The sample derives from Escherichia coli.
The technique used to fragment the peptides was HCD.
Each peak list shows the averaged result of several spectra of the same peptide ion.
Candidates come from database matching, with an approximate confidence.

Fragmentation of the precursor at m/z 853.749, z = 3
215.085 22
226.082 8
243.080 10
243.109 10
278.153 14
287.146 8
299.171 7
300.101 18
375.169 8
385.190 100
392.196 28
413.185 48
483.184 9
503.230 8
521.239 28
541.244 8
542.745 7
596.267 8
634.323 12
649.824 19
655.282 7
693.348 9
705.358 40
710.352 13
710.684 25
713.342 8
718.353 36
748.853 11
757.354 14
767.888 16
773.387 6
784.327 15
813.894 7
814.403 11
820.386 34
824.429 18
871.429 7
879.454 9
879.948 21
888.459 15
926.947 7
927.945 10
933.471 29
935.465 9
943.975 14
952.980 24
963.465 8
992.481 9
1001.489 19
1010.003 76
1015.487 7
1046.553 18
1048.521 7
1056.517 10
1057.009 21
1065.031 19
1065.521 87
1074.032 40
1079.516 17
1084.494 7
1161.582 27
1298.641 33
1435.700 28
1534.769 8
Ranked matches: {"C[Pyro-carbamidomethyl]VGIQNEQLVHHDIIDAIENMK": "99%"}
Calculated monoisotopic mass: 2558.2257 Da
Matched intensity: 81%
Backbone bonds with an ion: 19 of 21
Peak assignments: 215.085 (a2), 243.080 (b2), 243.109 (internal QN), 278.153 (y2), 299.171 (internal GIQ), 300.101 (b3), 375.169 (y3-NH3), 385.190 (a4), 392.196 (y3), 413.185 (b4), 503.230 (y4-H2O), 521.239 (y4), 541.244 (b5), 634.323 (y5), 649.824 (y11²⁺), 655.282 (b6), 705.358 (y6), 718.353 (y12²⁺), 767.888 (y13²⁺), 784.327 (b7), 813.894 (b14²⁺), 814.403 (b14²⁺ iso1), 820.386 (y7), 824.429 (y14²⁺), 879.454 (y15-H2O²⁺), 879.948 (y15-NH3²⁺), 888.459 (y15²⁺), 927.945 (b16²⁺), 933.471 (y8), 943.975 (y16-H2O²⁺), 952.980 (y16²⁺), 963.465 (b17²⁺), 1001.489 (y17-NH3²⁺), 1010.003 (y17²⁺), 1046.553 (y9), 1065.031 (y18-H2O²⁺), 1065.521 (y18-NH3²⁺), 1074.032 (y18²⁺), 1161.582 (y10), 1298.641 (y11), 1435.700 (y12), 1534.769 (y13)